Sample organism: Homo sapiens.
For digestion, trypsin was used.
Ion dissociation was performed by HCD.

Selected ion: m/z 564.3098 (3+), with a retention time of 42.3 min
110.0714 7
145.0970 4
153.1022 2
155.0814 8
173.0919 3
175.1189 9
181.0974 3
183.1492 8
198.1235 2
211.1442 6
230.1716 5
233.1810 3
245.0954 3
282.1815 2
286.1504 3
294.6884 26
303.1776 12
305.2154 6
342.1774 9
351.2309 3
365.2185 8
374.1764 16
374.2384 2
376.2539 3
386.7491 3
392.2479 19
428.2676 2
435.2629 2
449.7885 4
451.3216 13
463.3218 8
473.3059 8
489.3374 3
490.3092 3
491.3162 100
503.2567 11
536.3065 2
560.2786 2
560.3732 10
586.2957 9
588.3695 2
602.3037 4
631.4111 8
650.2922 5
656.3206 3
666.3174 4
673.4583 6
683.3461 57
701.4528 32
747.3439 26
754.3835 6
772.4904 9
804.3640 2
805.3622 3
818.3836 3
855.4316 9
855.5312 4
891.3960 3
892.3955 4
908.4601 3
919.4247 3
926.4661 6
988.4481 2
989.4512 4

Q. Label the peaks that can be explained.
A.
y1 175.12
y2 303.18
y4 503.26
y5 650.29
y6 747.34
y6²⁺ 374.18
y7 818.38
y8 919.42
b1 392.25
b2 491.32
b3 588.37
b4 701.45
b5 772.49
y2-NH3 286.15
y5-CH4SO 586.30
y6-CH4SO 683.35
y6-CH4SO²⁺ 342.18
y7-CH4SO 754.38
y8-CH4SO 855.43
y9-CH4SO 926.47
b2-H2O 473.31
b6-H2O 855.53
a2 463.32
a3 560.37
a4 673.46
int. AT-CO 145.10
int. AT-H2O 155.08
int. AT 173.09
int. PL-CO 183.15
int. PL 211.14
int. PM(+15.99) 245.10
int. PLA 282.18
whole tag 305.22

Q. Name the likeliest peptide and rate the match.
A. (+304.21)-SVPLATAPM(+15.99)AEQR (confident)

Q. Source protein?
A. Coatomer subunit gamma-1 (COPG1, Q9Y678), residues 578 to 590.

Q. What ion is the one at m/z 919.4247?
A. At m/z 919.4247: y8, corresponding to the last 8 residues (TAPMAEQR), charge 1+.